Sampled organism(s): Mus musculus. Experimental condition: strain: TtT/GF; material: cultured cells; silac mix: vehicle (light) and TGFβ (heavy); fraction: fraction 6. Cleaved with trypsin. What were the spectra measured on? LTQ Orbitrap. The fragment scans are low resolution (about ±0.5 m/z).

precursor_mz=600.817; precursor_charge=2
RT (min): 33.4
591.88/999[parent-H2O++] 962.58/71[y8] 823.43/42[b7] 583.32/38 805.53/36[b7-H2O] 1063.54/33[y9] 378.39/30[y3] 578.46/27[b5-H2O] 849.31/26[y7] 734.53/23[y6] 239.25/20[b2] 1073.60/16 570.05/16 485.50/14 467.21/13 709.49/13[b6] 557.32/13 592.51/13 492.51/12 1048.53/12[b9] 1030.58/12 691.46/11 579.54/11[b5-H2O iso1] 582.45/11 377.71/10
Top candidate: HTLDELNPQK[Label:13C(6)]
Probability correct: 0.99
Molecular formula: C45[13C]6H83N15O18
Theoretical neutral mass: 1199.6242 Da
Bonds covered: 7 of 9
Protein: 5'-AMP-activated protein kinase catalytic subunit alpha-1 (Prkaa1, Q5EG47)
Species: Mus musculus
Observed mass: 1199.619 Da
Stretches of unproven order: E5-L6, P8-Q9